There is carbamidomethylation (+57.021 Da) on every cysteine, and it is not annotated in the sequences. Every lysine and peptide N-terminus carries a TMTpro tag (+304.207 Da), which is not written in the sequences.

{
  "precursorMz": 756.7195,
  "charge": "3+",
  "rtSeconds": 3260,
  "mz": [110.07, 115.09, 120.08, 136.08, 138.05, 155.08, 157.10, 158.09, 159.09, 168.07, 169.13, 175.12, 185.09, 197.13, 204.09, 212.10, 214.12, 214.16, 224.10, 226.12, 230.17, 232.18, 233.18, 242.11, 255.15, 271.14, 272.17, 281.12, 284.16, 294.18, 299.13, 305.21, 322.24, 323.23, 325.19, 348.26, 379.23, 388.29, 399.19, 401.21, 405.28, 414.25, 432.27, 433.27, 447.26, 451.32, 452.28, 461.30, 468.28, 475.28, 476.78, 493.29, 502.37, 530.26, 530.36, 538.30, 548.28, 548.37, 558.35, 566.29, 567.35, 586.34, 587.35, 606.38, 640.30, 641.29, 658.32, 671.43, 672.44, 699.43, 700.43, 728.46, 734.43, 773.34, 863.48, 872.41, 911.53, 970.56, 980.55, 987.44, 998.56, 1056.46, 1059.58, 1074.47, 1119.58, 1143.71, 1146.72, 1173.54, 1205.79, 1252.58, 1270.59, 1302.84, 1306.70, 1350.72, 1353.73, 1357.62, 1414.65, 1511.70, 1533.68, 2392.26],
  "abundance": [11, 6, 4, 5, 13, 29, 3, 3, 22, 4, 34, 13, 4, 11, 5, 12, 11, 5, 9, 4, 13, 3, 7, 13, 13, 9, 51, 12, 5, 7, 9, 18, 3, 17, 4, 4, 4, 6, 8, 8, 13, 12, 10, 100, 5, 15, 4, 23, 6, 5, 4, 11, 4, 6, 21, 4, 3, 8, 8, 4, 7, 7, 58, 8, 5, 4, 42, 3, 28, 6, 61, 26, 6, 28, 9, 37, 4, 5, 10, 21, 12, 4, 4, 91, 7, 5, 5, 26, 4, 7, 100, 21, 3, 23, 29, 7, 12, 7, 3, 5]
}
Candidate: QPGIGPGSPVSDVDQEEPR
Certainty: 99%
Elemental formula: C90[13C]7H155N25[15N]2O35 | Matched intensity: 65% | Cleavages seen: 17 of 18 | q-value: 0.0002 | Observed mass: 2267.137 Da | Order not shown by the fragments: P2-G3
Peak assignments: 155.08 -> int PG; 157.10 -> int SP-28; 158.09 -> y1-17; 169.13 -> int PV-28; 175.12 -> y1; 185.09 -> int SP; 197.13 -> int PV; 212.10 -> int GPG; 224.10 -> int PGS-18; 242.11 -> int PGS; 255.15 -> y2-17; 272.17 -> y2; 284.16 -> int SPV; 299.13 -> int GPGS; 305.21 -> cleaved tag; 325.19 -> int PGIG; 399.19 -> int PVSD; 401.21 -> y3; 405.28 -> a1; 433.27 -> b1; 530.26 -> y4; 587.35 -> b3; 640.30 -> y5-18; 641.29 -> y5-17; 658.32 -> y5; 672.44 -> a4; 700.43 -> b4; 773.34 -> y6; 872.41 -> y7; 911.53 -> b7; 970.56 -> a8; 980.55 -> b8-18; 987.44 -> y8; 998.56 -> b8; 1056.46 -> y9-18; 1074.47 -> y9; 1173.54 -> y10; 1252.58 -> y11-18; 1270.59 -> y11; 1357.62 -> y12; 1414.65 -> y13; 1511.70 -> y14

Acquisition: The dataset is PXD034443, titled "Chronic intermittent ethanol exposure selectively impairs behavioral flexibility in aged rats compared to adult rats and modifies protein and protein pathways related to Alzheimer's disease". The material is from Rattus norvegicus. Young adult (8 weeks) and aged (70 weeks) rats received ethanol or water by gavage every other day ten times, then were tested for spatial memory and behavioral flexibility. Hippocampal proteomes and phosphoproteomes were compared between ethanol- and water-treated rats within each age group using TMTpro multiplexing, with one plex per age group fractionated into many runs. Sample details: material: hippocampus; time: aged (70 weeks old at start); tmt mix: ethanol gavage and water gavage rats; fraction: 11. The digesting enzyme was trypsin. Tandem mass spectra were obtained on Q Exactive HF.